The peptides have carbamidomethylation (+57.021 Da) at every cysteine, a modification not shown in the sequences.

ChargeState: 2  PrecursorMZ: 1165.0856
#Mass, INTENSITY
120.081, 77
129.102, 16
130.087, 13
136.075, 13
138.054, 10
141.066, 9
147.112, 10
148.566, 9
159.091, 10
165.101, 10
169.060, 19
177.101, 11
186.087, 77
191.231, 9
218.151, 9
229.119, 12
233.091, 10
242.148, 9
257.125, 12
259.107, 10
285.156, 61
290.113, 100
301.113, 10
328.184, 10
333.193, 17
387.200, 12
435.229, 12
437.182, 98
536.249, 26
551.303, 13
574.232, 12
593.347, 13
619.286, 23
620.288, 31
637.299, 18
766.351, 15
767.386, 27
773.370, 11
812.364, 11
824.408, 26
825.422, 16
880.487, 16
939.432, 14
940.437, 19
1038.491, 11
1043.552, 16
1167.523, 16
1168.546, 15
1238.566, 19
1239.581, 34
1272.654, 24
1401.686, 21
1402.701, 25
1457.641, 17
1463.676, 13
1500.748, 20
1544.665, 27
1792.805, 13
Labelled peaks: 120.081 -> imm F, 129.102 -> y1-H2O+, 130.087 -> y1-NH3+, 136.075 -> imm Y, 147.112 -> y1+, 159.091 -> imm W, 169.060 -> b2-NH3+, 186.087 -> b2+, 285.156 -> b3+, 301.113 -> int(DAN), 328.184 -> int(VID), 333.193 -> y2+, 593.347 -> y4+, 812.364 -> b8-NH3+, 880.487 -> y7+, 1043.552 -> y8+, 1272.654 -> y11+, 1401.686 -> y12+, 1402.701 -> y12+ isotope, 1500.748 -> y13+
Best match: GQVIDANMVEGTAYLSSFLWK (99%)
PTMs: none | Elemental formula: C106H161N25O32S | Calculated monoisotopic mass: 2328.1460 Da | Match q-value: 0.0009 | From protein: Alpha-methylacyl-CoA racemase (AMACR, Q9UHK6) | Location: 177-197 | Order not fixed by the main ion series: G1-Q2, I4-M8, G11-A13, L15-S17, F18-L19

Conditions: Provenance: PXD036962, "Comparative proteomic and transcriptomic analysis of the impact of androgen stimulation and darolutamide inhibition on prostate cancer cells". Sample: Homo sapiens. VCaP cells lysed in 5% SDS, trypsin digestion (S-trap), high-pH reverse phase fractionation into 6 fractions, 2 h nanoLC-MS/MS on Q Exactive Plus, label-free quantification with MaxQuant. Experimental condition: strain: VCaP; material: prostate cancer cell line. The digesting enzyme was trypsin. Setup: Q Exactive Plus, HCD.